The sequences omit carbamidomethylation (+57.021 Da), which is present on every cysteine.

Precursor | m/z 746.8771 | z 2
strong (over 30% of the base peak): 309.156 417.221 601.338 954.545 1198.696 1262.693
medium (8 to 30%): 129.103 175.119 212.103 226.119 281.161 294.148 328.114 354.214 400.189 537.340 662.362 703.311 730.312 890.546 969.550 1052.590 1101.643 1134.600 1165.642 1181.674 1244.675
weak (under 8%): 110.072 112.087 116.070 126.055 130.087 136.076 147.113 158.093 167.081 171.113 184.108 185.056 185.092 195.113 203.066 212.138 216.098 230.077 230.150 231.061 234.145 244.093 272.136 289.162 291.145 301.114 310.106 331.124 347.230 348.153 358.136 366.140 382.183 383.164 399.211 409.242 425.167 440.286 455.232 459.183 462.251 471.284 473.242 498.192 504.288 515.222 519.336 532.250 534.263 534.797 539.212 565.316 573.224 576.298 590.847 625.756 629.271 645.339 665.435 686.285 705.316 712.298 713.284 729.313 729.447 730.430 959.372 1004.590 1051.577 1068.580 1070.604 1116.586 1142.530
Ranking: {"DDPPNPQKPPLM(+15.99)K": "99%"}
Modified residues: oxidation on M12
Formula: C65H105N17O21S
Calculated monoisotopic mass: 1491.7392 Da
Intensity explained: 57%
Order not fixed by the main ion series: P6-K8, P10-L11
Identified fragments: y(1)-H2O (129.10), y(1)-NH3 (130.09), y(1) (147.11), a(2) (203.07), y(2)-CH4SO (230.15), b(2) (231.06), y(2) (294.15), internal-PPN (309.16), b(3)-H2O (310.11), b(3) (328.11), internal-PQK (354.21), b(4) (425.17), y(4)-CH4SO (440.29), internal-PPLM(+15.99) (455.23), y(4) (504.29), internal-PPNPQ (534.26), y(9)++ (534.80), y(5)-CH4SO (537.34), b(5) (539.21), y(5) (601.34), internal-PPNPQK (662.36), y(6)-CH4SO (665.44), y(8)-CH4SO (890.55), y(8) (954.55), y(9)-CH4SO (1004.59), y(9) (1068.58), y(10)-CH4SO (1101.64), y(10) (1165.64), y(11)-CH4SO (1198.70), y(11) (1262.69)

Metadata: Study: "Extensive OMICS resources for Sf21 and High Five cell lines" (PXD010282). Species listed for the study: Spodoptera frugiperda and Trichoplusia ni. Recorded for this sample: strain: Sf21; material: cells; extract: tryptic peptides, high pH reversed-phase prefractionated; method: MaxQuant Andromeda peak list, HCD FTMS. Enzyme used for proteolysis: trypsin. Fragment m/z values are singly charged equivalents where a charge could be assigned, and as recorded otherwise.